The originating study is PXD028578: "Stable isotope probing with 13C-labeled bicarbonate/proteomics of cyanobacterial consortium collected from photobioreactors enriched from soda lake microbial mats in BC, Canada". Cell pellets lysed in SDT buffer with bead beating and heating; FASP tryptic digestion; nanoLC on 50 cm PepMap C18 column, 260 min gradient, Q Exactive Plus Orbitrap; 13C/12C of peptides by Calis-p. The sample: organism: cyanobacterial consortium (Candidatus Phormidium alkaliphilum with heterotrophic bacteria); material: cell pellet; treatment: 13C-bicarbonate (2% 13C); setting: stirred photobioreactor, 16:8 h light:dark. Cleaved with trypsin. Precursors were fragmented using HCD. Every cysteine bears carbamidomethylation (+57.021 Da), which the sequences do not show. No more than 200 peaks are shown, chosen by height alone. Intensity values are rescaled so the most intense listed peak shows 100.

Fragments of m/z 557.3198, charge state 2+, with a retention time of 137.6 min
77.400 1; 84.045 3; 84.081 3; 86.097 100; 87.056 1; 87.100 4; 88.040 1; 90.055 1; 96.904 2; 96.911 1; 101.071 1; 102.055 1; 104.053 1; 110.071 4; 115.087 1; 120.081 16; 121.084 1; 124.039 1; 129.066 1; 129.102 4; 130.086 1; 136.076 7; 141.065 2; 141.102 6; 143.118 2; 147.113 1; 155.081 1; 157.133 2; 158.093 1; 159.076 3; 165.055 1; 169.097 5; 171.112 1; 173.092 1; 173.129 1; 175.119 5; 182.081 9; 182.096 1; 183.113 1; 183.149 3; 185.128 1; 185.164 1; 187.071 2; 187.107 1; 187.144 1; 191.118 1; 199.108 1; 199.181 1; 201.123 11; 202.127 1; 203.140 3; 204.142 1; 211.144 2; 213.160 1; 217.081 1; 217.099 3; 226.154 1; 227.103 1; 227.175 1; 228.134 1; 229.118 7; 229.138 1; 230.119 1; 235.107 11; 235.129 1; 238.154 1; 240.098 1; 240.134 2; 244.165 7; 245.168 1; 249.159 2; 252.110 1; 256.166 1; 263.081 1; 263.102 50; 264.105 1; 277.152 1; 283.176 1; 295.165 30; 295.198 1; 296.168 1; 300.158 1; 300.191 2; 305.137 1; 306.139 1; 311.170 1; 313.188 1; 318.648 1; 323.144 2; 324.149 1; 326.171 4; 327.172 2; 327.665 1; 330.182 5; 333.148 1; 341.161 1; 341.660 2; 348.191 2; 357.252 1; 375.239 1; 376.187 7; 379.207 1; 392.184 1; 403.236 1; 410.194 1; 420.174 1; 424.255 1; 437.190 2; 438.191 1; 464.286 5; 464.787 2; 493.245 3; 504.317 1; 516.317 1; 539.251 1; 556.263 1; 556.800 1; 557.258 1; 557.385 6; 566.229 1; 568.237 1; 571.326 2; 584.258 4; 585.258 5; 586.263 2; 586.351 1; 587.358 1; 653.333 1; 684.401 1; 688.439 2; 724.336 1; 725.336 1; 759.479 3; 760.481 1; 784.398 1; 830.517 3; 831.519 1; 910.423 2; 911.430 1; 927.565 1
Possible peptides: {"GEPAAALFLPK": "99%"}
Mods: none
Theoretical neutral mass: 1112.6230 Da
Precursor error: +1.8 ppm
Matched intensity: 39%
Observed mass: 1112.625 Da
Fragment ions:
mz,ion
86.097,immonium L/I
120.081,immonium F
244.165,y2
464.286,y9^2
87.100,immonium L/I 13C
129.102,y1-H2O
84.081,immonium K-NH3
759.479,y7
84.045,immonium E-H2O
159.076,a2
830.517,y8
571.326,int(PAAALF)
187.071,b2
464.787,y9^2 13C
688.439,y6
240.134,int(PAA)
760.481,y7 13C
147.113,y1
311.170,int(PAAA)
130.086,y1-NH3
102.055,immonium E
927.565,y9
226.154,y2-H2O
424.255,int(PAAAL)
403.236,int(AALF)
121.084,immonium F 13C
504.317,y4
357.252,y3
245.168,y2 13C
256.166,int(AAL)
831.519,y8 13C